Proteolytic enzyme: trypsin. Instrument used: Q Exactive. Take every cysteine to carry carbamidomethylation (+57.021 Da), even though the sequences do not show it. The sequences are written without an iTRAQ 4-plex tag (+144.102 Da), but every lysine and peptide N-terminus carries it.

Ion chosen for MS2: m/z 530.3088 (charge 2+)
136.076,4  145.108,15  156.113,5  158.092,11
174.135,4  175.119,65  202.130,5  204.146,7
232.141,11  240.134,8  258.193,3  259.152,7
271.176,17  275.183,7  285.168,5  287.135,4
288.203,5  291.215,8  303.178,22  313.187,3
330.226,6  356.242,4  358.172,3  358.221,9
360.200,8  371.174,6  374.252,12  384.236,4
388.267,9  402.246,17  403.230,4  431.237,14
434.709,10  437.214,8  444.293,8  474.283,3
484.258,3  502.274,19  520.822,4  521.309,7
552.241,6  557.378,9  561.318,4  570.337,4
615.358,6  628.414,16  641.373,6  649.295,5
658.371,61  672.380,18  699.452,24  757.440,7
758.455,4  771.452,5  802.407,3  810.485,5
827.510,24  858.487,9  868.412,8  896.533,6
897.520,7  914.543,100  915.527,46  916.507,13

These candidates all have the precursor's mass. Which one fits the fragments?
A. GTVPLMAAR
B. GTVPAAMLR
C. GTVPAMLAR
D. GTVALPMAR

Choice B, GTVPAAMLR. The b and y ion matches total 8 for A, 11 for B, 9 for C and 7 for D.

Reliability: almost certain
Matched peaks:
mz,ion
175.12,y1
658.37,y6
303.18,b2
402.25,b3
271.18,y2-NH3
145.11,tag ion
374.25,a3
158.09,y1-NH3
858.49,y8
240.13,int PAA
757.44,y7
275.18,a2
521.31,precursor-H2O²⁺
371.17,int PAAM
641.37,b6
202.13,b1
288.20,y2
285.17,b2-H2O
570.34,b5
384.24,b3-H2O
561.32,y5
174.14,a1
484.26,int PAAML